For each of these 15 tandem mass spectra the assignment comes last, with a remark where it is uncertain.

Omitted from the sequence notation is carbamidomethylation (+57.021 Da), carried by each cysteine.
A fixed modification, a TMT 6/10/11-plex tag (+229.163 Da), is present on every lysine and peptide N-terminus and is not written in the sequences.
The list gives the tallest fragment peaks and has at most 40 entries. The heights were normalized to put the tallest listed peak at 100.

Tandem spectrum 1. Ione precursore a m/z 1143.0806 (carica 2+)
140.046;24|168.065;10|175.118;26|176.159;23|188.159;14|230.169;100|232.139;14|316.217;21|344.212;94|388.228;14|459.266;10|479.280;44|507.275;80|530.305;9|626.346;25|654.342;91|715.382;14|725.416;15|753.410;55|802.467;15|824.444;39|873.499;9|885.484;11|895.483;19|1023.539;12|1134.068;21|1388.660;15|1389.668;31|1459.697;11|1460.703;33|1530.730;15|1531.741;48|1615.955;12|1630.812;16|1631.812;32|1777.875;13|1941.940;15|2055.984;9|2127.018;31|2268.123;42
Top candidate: NYFVAAGACTNGIANAAGVGR with an M+2 precursor (95%)
Explained intensity: 75% | Cleavages seen: 14 of 20
Interpreted peaks:
* 175.118 = y1+
* 232.139 = y2+
* 388.228 = y4+
* 459.266 = y5+
* 530.305 = y6+
* 715.382 = y8+
* 885.484 = y10+
* 1388.660 = y15+
* 1459.697 = y16+
* 1530.730 = y17+
* 344.212 = b1+
* 507.275 = b2+
* 654.342 = b3+
* 753.410 = b4+
* 824.444 = b5+
* 895.483 = b6+
* 1023.539 = b8+
* 316.217 = a1+
* 479.280 = a2+
* 626.346 = a3+
* 725.416 = a4+
* 230.169 = tag ion
* 1389.668 = y15+ iso1
* 1460.703 = y16+ iso1
* 1531.741 = y17+ iso1

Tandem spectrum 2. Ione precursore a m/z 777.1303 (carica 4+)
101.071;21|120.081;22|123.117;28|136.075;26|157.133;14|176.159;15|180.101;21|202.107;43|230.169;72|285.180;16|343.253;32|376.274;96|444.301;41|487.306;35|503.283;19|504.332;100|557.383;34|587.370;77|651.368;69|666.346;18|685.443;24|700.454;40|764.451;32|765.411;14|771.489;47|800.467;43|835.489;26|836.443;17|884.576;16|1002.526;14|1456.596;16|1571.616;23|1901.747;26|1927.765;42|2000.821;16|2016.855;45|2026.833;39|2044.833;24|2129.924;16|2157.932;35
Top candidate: ITLQDSDDDADDLCTVIIALM(+15.99)QK with a calcium ion in place of two protons (+37.947 Da); the site is not settled (90%)
Interpreted peaks:
* 376.274 = y1+
* 504.332 = y2+
* 651.368 = y3+
* 764.451 = y4+
* 835.489 = y5+
* 343.253 = b1+
* 444.301 = b2+
* 557.383 = b3+
* 685.443 = b4+
* 800.467 = b5+
* 1002.526 = b7+
* 1456.596 = b11+
* 1571.616 = b12+
* 2044.833 = b16+
* 2157.932 = b17+
* 487.306 = y2-NH3+
* 587.370 = y3-CH4SO+
* 700.454 = y4-CH4SO+
* 771.489 = y5-CH4SO+
* 884.576 = y6-CH4SO+
* 1927.765 = b15-H2O+
* 2026.833 = b16-H2O+
* 2016.855 = a16+
* 2129.924 = a17+
* 101.071 = imm. Q
* 230.169 = tag ion

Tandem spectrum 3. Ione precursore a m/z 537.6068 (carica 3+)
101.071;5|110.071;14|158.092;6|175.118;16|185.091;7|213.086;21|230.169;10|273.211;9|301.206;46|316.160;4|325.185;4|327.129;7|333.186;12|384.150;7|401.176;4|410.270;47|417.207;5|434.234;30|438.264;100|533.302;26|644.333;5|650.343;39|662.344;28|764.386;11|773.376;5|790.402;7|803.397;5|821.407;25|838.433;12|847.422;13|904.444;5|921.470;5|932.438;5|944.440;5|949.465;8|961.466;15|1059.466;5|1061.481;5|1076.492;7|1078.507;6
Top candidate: AHPDNGQEVTGTR (99%)
Explained intensity: 96% | Cleavages seen: 11 of 12 | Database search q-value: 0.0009
Interpreted peaks:
* 175.118 = y1+
* 333.186 = y3+
* 434.234 = y4+
* 533.302 = y5+
* 662.344 = y6+
* 790.402 = y7+
* 847.422 = y8+
* 961.466 = y9+
* 1076.492 = y10+
* 301.206 = b1+
* 438.264 = b2+
* 650.343 = b4+
* 764.386 = b5+
* 821.407 = b6+
* 949.465 = b7+
* 1078.507 = b8+
* 158.092 = y1-NH3+
* 316.160 = y3-NH3+
* 417.207 = y4-NH3+
* 644.333 = y6-H2O+
* 773.376 = y7-NH3+
* 944.440 = y9-NH3+
* 1059.466 = y10-NH3+
* 803.397 = b6-H2O+
* 932.438 = b7-NH3+
* 1061.481 = b8-NH3+
* 273.211 = a1+
* 410.270 = a2+
* 921.470 = a7+
* 185.091 = PD-CO internal
* 213.086 = PD internal
* 327.129 = PDN internal
* 384.150 = PDNG internal
* 101.071 = imm. Q
* 110.071 = imm. H
* 230.169 = tag ion

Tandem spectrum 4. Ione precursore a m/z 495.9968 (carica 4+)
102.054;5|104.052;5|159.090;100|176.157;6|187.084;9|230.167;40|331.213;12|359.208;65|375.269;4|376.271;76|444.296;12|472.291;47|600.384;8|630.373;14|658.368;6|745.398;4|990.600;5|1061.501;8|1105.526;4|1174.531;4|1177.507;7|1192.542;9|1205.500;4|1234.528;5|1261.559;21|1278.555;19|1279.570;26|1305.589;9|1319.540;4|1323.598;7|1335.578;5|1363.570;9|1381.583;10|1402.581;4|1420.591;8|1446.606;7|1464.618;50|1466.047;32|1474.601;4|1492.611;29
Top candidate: no reliable match

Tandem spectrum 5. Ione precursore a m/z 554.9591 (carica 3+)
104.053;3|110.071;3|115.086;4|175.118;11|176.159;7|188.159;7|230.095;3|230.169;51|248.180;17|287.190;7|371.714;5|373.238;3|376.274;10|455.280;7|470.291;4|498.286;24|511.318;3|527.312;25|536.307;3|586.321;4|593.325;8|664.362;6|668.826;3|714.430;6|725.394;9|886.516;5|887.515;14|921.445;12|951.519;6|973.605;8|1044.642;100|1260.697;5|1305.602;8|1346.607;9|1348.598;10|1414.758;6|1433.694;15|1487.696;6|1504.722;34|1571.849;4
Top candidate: PGAMRPCAGCK (90%)
Explained intensity: 26% | Cleavages seen: 8 of 10 | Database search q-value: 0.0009
Interpreted peaks:
* 376.274 = y1+
* 536.307 = y2+
* 593.325 = y3+
* 664.362 = y4+
* 921.445 = y6+
* 668.826 = y10++
* 455.280 = b3+
* 586.321 = b4+
* 371.714 = b5++
* 725.394 = b5-NH3+
* 104.053 = imm. M
* 230.169 = tag ion

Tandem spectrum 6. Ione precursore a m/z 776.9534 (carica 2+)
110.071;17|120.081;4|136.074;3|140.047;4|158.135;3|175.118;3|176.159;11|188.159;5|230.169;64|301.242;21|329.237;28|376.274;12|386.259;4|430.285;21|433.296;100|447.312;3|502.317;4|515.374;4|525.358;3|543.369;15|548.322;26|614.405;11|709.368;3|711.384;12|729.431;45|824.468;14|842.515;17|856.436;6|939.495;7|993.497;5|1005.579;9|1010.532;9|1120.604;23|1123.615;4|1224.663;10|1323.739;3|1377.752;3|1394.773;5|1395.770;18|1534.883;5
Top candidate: VTLADLYN(+0.98)GK (99%)
Explained intensity: 82% | Cleavages seen: 9 of 9 | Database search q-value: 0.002
Interpreted peaks:
* 376.274 = y1+
* 433.296 = y2+
* 548.322 = y3+
* 711.384 = y4+
* 824.468 = y5+
* 939.495 = y6+
* 1010.532 = y7+
* 1123.615 = y8+
* 1224.663 = y9+
* 329.237 = b1+
* 430.285 = b2+
* 543.369 = b3+
* 614.405 = b4+
* 729.431 = b5+
* 842.515 = b6+
* 1005.579 = b7+
* 1120.604 = b8+
* 993.497 = y7-NH3+
* 525.358 = b3-H2O+
* 301.242 = a1+
* 515.374 = a3+
* 136.074 = imm. Y
* 230.169 = tag ion

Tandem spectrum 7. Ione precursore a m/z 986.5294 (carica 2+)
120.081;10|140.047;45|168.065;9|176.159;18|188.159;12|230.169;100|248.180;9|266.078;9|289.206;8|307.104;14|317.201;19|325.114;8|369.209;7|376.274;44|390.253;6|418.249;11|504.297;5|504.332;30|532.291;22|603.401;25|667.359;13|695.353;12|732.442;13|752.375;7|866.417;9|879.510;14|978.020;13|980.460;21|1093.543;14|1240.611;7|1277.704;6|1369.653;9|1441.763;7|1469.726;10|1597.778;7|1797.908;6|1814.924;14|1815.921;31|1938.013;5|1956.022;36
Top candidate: STNYGNNLFEVQK (99%)
Explained intensity: 63% | Cleavages seen: 12 of 12 | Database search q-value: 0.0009
Interpreted peaks:
* 376.274 = y1+
* 504.332 = y2+
* 603.401 = y3+
* 732.442 = y4+
* 879.510 = y5+
* 1277.704 = y9+
* 317.201 = b1+
* 418.249 = b2+
* 532.291 = b3+
* 695.353 = b4+
* 752.375 = b5+
* 866.417 = b6+
* 980.460 = b7+
* 1093.543 = b8+
* 1240.611 = b9+
* 1369.653 = b10+
* 289.206 = a1+
* 390.253 = a2+
* 504.297 = a3+
* 667.359 = a4+
* 978.020 = precursor-NH3++
* 120.081 = imm. F
* 230.169 = tag ion

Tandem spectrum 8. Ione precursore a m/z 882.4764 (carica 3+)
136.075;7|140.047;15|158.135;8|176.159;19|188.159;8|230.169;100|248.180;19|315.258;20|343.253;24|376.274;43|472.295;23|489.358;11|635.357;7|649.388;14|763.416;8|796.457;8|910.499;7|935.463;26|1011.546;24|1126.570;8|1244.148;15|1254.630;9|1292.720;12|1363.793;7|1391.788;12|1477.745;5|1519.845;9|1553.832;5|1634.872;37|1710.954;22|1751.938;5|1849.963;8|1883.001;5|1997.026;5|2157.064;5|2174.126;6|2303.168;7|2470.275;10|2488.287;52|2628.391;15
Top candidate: IEYQGDKVQDTNFCIK (99%)
Explained intensity: 73% | Cleavages seen: 14 of 15 | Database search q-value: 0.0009
Interpreted peaks:
* 376.274 = y1+
* 489.358 = y2+
* 649.388 = y3+
* 796.457 = y4+
* 910.499 = y5+
* 1011.546 = y6+
* 1126.570 = y7+
* 1254.630 = y8+
* 1710.954 = y10+
* 1883.001 = y12+
* 2174.126 = y14+
* 2303.168 = y15+
* 343.253 = b1+
* 472.295 = b2+
* 635.357 = b3+
* 763.416 = b4+
* 935.463 = b6+
* 1292.720 = b7+
* 1391.788 = b8+
* 1519.845 = b9+
* 1634.872 = b10+
* 1849.963 = b12+
* 1997.026 = b13+
* 2157.064 = b14+
* 315.258 = a1+
* 1363.793 = a8+
* 136.075 = imm. Y
* 230.169 = tag ion

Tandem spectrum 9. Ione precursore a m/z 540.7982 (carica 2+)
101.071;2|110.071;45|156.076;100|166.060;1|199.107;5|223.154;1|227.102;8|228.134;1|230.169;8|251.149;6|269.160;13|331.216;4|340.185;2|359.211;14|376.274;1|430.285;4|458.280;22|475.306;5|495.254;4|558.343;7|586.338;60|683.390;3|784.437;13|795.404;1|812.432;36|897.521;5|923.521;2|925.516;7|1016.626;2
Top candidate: EVQPELH (99%)
Explained intensity: 97% | Cleavages seen: 6 of 6 | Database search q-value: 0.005
Interpreted peaks:
* 156.076 = y1+
* 269.160 = y2+
* 495.254 = y4+
* 359.211 = b1+
* 458.280 = b2+
* 586.338 = b3+
* 683.390 = b4+
* 812.432 = b5+
* 925.516 = b6+
* 251.149 = y2-H2O+
* 795.404 = b5-NH3+
* 331.216 = a1+
* 430.285 = a2+
* 558.343 = a3+
* 784.437 = a5+
* 897.521 = a6+
* 199.107 = PE-CO internal
* 227.102 = PE internal
* 228.134 = VQ internal
* 340.185 = PEL internal
* 101.071 = imm. Q
* 110.071 = imm. H
* 230.169 = tag ion

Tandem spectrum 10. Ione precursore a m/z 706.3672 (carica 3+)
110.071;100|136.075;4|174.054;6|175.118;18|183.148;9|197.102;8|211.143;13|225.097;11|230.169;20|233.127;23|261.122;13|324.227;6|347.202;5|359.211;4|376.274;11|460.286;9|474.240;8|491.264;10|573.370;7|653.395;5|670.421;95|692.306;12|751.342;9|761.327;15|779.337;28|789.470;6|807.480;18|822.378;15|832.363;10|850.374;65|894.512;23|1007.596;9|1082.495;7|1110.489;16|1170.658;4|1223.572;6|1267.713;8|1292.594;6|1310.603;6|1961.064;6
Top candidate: EDW(+31.99)SAPYLSHPLLATR (90%)
Explained intensity: 95% | Cleavages seen: 14 of 15 | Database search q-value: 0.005
Interpreted peaks:
* 175.118 = y1+
* 347.202 = y3+
* 460.286 = y4+
* 573.370 = y5+
* 670.421 = y6+
* 807.480 = y7+
* 894.512 = y8+
* 1007.596 = y9+
* 1170.658 = y10+
* 1267.713 = y11+
* 359.211 = b1+
* 474.240 = b2+
* 692.306 = b3+
* 779.337 = b4+
* 850.374 = b5+
* 1110.489 = b7+
* 1223.572 = b8+
* 1310.603 = b9+
* 653.395 = y6-NH3+
* 789.470 = y7-H2O+
* 761.327 = b4-H2O+
* 832.363 = b5-H2O+
* 1292.594 = b9-H2O+
* 751.342 = a4+
* 822.378 = a5+
* 1082.495 = a7+
* 183.148 = PL-CO internal
* 197.102 = SH-CO internal
* 211.143 = PL internal
* 225.097 = SH internal
* 233.127 = PY-CO internal
* 261.122 = PY internal
* 324.227 = PLL internal
* 110.071 = imm. H
* 136.075 = imm. Y
* 230.169 = tag ion

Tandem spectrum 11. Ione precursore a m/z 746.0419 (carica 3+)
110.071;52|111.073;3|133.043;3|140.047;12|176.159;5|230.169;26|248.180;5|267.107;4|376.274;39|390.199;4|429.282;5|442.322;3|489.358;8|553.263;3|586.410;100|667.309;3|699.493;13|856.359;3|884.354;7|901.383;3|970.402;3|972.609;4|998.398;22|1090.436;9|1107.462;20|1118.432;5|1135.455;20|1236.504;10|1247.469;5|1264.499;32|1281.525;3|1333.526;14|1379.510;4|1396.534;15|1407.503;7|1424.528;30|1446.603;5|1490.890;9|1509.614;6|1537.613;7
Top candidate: CYNGCNHECLIPIK (99%)
Explained intensity: 85% | Cleavages seen: 12 of 13 | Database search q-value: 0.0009
Interpreted peaks:
* 376.274 = y1+
* 489.358 = y2+
* 586.410 = y3+
* 699.493 = y4+
* 972.609 = y6+
* 390.199 = b1+
* 553.263 = b2+
* 667.309 = b3+
* 884.354 = b5+
* 998.398 = b6+
* 1135.455 = b7+
* 1264.499 = b8+
* 1424.528 = b9+
* 1537.613 = b10+
* 1118.432 = b7-NH3+
* 1247.469 = b8-NH3+
* 1407.503 = b9-NH3+
* 856.359 = a5+
* 970.402 = a6+
* 1107.462 = a7+
* 1236.504 = a8+
* 1396.534 = a9+
* 1509.614 = a10+
* 267.107 = HE internal
* 110.071 = imm. H
* 133.043 = imm. C(cam)
* 230.169 = tag ion
* 111.073 = imm. H iso1

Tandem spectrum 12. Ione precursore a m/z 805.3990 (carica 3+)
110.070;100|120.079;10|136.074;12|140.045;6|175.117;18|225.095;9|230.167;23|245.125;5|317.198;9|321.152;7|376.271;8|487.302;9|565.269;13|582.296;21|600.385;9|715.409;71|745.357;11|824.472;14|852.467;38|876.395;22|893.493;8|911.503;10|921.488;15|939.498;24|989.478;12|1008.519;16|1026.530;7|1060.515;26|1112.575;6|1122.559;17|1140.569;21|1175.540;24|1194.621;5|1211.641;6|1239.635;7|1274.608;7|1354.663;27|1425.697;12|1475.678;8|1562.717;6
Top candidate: SLGLDHSSNVDAIMYPFYR (99%)
Explained intensity: 96% | Cleavages seen: 15 of 18 | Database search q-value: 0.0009
Interpreted peaks:
* 175.117 = y1+
* 582.296 = y4+
* 745.357 = y5+
* 876.395 = y6+
* 989.478 = y7+
* 1060.515 = y8+
* 1175.540 = y9+
* 1274.608 = y10+
* 1475.678 = y12+
* 1562.717 = y13+
* 317.198 = b1+
* 487.302 = b3+
* 600.385 = b4+
* 715.409 = b5+
* 852.467 = b6+
* 939.498 = b7+
* 1026.530 = b8+
* 1140.569 = b9+
* 1239.635 = b10+
* 1354.663 = b11+
* 1425.697 = b12+
* 321.152 = y2-NH3+
* 565.269 = y4-NH3+
* 921.488 = b7-H2O+
* 1008.519 = b8-H2O+
* 1122.559 = b9-H2O+
* 824.472 = a6+
* 911.503 = a7+
* 1112.575 = a9+
* 1211.641 = a10+
* 225.095 = HS internal
* 245.125 = PF internal
* 110.070 = imm. H
* 120.079 = imm. F
* 136.074 = imm. Y
* 230.167 = tag ion

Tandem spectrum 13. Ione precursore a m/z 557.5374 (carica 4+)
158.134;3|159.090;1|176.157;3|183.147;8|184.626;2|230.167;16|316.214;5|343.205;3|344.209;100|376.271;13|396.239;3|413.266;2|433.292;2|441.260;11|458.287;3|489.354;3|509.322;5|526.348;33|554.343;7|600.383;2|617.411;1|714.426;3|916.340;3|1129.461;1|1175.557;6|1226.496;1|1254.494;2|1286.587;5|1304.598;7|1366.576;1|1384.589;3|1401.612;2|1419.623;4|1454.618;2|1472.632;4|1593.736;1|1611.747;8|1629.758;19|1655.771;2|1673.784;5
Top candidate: NPIPIDETYWNQLK + a calcium ion in place of two protons (+37.947 Da) (site open) (40%)
Interpreted peaks:
* 376.271 = y1+
* 489.354 = y2+
* 617.411 = y3+
* 1673.784 = y11+
* 344.209 = b1+
* 441.260 = b2+
* 554.343 = b3+
* 600.383 = y3-NH3+
* 714.426 = y4-NH3+
* 1655.771 = y11-H2O+
* 316.214 = a1+
* 413.266 = a2+
* 526.348 = a3+
* 159.090 = imm. W
* 230.167 = tag ion

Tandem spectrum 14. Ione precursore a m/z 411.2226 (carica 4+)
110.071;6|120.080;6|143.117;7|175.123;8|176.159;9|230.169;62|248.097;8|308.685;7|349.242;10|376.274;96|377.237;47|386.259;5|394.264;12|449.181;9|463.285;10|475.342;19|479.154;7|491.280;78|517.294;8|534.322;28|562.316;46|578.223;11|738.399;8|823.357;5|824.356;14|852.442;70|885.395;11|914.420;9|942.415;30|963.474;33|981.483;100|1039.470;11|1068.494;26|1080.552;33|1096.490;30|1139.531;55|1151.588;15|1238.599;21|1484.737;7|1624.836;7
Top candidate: FNAVEGGPGAVK with a calcium ion in place of two protons (+37.947 Da) (unlocalised) (90%)
Interpreted peaks:
* 376.274 = y1+
* 475.342 = y2+
* 981.483 = y8+
* 1080.552 = y9+
* 1151.588 = y10+
* 377.237 = b1+
* 491.280 = b2+
* 562.316 = b3+
* 885.395 = b6+
* 942.415 = b7+
* 1039.470 = b8+
* 1096.490 = b9+
* 963.474 = y8-H2O+
* 349.242 = a1+
* 463.285 = a2+
* 534.322 = a3+
* 914.420 = a7+
* 1068.494 = a9+
* 120.080 = imm. F
* 230.169 = tag ion

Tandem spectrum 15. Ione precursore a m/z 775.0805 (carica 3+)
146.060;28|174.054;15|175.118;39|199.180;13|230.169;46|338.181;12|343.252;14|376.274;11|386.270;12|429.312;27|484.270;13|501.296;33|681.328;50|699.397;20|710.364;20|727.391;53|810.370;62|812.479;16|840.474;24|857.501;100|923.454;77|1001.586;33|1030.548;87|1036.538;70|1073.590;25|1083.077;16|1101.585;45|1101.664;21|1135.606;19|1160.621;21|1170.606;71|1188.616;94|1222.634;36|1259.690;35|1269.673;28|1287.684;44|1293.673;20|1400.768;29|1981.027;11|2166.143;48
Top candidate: RDPELW(+3.99)ASVLLETNQYR (90%)
Explained intensity: 77% | Cleavages seen: 13 of 16 | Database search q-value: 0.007
Interpreted peaks:
* 175.118 = y1+
* 338.181 = y2+
* 681.328 = y5+
* 810.370 = y6+
* 923.454 = y7+
* 1036.538 = y8+
* 1135.606 = y9+
* 1222.634 = y10+
* 1293.673 = y11+
* 386.270 = b1+
* 501.296 = b2+
* 727.391 = b4+
* 840.474 = b5+
* 1030.548 = b6+
* 1101.585 = b7+
* 1188.616 = b8+
* 1287.684 = b9+
* 1400.768 = b10+
* 484.270 = b2-NH3+
* 710.364 = b4-NH3+
* 1170.606 = b8-H2O+
* 1269.673 = b9-H2O+
* 699.397 = a4+
* 812.479 = a5+
* 1073.590 = a7+
* 1160.621 = a8+
* 1259.690 = a9+
* 230.169 = tag ion

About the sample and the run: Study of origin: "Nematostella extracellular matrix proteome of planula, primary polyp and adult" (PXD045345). The origin of the sample is Nematostella vectensis. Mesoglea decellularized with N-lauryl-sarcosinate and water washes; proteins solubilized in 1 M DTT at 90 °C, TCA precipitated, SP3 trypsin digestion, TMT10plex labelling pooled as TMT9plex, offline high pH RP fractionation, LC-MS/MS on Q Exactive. The proteins were cleaved with trypsin. Measured on Q Exactive.